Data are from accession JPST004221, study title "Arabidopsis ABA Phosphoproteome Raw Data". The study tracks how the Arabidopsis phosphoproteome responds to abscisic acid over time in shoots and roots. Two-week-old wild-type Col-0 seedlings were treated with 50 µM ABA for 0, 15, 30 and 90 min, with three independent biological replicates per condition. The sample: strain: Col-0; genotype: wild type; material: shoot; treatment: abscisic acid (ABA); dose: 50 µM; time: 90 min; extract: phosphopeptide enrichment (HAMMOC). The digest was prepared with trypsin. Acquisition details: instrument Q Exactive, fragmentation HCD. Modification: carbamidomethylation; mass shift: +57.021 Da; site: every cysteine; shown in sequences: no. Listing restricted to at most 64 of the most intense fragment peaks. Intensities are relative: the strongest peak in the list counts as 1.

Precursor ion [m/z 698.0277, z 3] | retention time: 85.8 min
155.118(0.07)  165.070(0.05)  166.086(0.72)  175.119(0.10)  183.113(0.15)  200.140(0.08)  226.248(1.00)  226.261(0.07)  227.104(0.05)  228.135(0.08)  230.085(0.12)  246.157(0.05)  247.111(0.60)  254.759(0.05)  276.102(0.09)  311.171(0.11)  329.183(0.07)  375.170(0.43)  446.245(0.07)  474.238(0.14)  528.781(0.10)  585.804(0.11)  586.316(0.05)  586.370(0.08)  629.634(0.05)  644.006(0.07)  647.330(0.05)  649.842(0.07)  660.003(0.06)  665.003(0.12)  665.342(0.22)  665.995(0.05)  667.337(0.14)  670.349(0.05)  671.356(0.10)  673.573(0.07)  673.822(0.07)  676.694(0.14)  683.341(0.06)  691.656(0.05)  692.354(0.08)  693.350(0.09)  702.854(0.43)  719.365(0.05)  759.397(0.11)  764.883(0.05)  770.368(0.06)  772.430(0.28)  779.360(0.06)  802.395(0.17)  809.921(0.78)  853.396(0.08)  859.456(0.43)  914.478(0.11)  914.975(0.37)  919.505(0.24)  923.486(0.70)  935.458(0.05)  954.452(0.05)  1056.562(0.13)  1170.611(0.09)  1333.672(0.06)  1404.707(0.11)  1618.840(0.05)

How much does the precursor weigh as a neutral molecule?
(m/z − 1.00728) × 3 = 2091.061 Da.

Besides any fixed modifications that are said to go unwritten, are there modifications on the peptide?
Yes. The peptide carries the following: oxidation on M2.

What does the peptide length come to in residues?
Residue count: 18.

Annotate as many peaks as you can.
| m/z | ion |
|---|---|
| 175.119 | y1 +R |
| 586.370 | y5 |
| 772.430 | y7 +GE |
| 919.505 | y8 +F |
| 1056.562 | y9 +H |
| 528.781 | y9 2+ |
| 1170.611 | y10 +N |
| 585.804 | y10 2+ |
| 1333.672 | y11 +Y |
| 667.337 | y11 2+ |
| 1404.707 | y12 +A |
| 702.854 | y12 2+ |
| 1618.840 | y14 +TI |
| 809.921 | y14 2+ |
| 859.456 | y15 2+ +V |
| 923.486 | y16 2+ +Q |
| 665.003 | y17 3+ +M(+15.99) |
| 247.111 | b2 +VM(+15.99) |
| 375.170 | b3 +Q |
| 474.238 | b4 +V |
| 759.397 | b7 +TIA |
| 914.478 | y16-H2O 2+ |
| 914.975 | y16-NH3 2+ |
| 183.113 | b2-CH4SO |
| 311.171 | b3-CH4SO |
| 446.245 | a4 |
| 676.694 | prec-CH4SO 3+ |
| 692.354 | prec-NH3 3+ |
| 200.140 | int. QV-CO |
| 228.135 | int. QV |
| 276.102 | int. M(+15.99)Q |
| 329.183 | int. QVT |
| 665.342 | y17 3+ M+1 |

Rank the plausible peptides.
VM(+15.99)QVTIAYNHFGEGLIQR - 99%